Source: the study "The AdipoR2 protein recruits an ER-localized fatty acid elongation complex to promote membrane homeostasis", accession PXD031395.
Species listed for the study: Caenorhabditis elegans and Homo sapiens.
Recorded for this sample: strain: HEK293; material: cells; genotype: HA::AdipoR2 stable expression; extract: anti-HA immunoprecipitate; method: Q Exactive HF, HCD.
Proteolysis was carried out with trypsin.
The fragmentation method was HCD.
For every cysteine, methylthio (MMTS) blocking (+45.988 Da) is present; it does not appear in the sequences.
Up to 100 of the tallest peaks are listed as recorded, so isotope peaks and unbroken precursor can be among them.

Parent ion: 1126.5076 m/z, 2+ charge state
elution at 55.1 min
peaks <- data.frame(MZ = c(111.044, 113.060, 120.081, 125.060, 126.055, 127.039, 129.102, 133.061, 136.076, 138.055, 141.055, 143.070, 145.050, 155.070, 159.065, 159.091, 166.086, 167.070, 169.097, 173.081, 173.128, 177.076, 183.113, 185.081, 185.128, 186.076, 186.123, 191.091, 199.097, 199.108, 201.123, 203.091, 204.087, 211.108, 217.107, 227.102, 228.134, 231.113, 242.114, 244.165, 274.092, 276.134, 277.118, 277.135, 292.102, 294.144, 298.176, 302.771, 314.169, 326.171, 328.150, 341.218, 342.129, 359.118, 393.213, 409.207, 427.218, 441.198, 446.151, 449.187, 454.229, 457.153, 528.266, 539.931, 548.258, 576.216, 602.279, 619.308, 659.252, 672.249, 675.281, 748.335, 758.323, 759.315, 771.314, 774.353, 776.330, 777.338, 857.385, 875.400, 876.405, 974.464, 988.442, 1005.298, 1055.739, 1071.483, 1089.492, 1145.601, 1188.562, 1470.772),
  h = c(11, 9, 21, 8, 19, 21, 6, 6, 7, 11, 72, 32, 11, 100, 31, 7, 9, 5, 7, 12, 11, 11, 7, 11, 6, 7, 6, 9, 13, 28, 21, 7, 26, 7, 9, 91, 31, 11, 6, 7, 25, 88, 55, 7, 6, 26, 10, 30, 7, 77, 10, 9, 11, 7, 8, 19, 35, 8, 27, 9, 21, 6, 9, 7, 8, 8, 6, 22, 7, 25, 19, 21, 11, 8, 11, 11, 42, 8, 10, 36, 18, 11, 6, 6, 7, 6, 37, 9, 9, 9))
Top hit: TPEVTCVVVDVSQDDPEVQF, probability 0.99
PTMs: only the fixed ones; Molecular formula: C96H150N22O36S2; Calculated mass: 2251.0025 Da; Mass error: -0.8 ppm; Cleavages seen: 13 of 19; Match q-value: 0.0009; Specificity: one end was not made by the enzyme; Residues whose order the peaks leave open: T1-P2, C6-V7, S12-D15, P16-E17
Explained peaks: immonium F (120.081), y1 (166.086), b2 (199.108), y2-H2O (276.134), y2-NH3 (277.118), y2-H2O isotope (277.135), y2 (294.144), VVD internal (314.169), PEV internal (326.171), b3 (328.150), DPE internal (342.129), QDD internal (359.118), y3 (393.213), b4-H2O (409.207), b4 (427.218), DPEV internal (441.198), SQDD internal (446.151), VTCV internal (449.187), PEVQ internal (454.229), DDPE internal (457.153), b5 (528.266), PEVTC internal (576.216), y5-NH3 (602.279), y5 (619.308), b6-H2O (659.252), PEVTCV internal (675.281), a7 (748.335), b7-H2O (758.323), b7 (776.330), b7 isotope (777.338), b8-H2O (857.385), b8 (875.400), b8 isotope (876.405), b9 (974.464), b10-H2O (1071.483), b10 (1089.492), b11 (1188.562)